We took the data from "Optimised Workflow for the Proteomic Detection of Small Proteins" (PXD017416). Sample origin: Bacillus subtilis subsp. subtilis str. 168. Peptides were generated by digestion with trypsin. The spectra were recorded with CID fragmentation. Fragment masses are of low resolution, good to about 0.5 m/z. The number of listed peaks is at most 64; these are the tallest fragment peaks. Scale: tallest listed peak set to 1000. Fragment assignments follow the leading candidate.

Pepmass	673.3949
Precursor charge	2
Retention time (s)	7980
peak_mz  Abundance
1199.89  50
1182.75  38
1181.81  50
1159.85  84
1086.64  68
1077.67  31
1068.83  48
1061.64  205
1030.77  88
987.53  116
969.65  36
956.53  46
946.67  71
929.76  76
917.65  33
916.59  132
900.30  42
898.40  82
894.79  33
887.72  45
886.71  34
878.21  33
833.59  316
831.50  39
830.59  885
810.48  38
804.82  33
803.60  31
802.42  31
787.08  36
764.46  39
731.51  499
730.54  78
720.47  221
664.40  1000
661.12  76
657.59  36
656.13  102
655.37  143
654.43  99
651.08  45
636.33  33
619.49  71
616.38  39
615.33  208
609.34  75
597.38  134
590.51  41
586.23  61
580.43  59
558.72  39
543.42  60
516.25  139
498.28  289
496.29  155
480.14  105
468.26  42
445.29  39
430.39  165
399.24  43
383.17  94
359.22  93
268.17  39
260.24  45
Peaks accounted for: y(2) +LK 260.24 | y(3) +V 359.22 | y(4) +A 430.39 | y(5) +L 543.42 | y(7) +GM 731.51 | y(8) +V 830.59 | y(9) +V 929.76 | y(10) +T 1030.77 | y(11) +E 1159.85 | y(11)(2+) 580.43 | b(5) 516.25 | b(6) +V 615.33 | b(9) +GML 916.59 | b(10) +A 987.53 | b(11) +V 1086.64 | b(12) +L 1199.89 | b(4)-H2O 399.24 | b(5)-H2O 498.28 | b(6)-H2O 597.38 | b(7)-H2O 654.43 | b(9)-H2O 898.40 | b(10)-H2O 969.65 | b(12)-H2O 1181.81 | prec-H2O(2+) 664.40 | b(6) 13C 616.38 | y(8) 13C 831.50 | b(9) 13C 917.65 | b(12)-H2O 13C 1182.75
Call: SVETVVGMLAVLK (firm, 99%)
Modified residues: none
Elemental formula: C60H108N14O18S
Mass error: +4.9 ppm
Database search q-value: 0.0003
Protein match: Surfactin synthase subunit 2 (srfAB, Q04747)
Measured neutral mass: 1344.775 Da
Order not shown by the fragments: S1-V2, G7-M8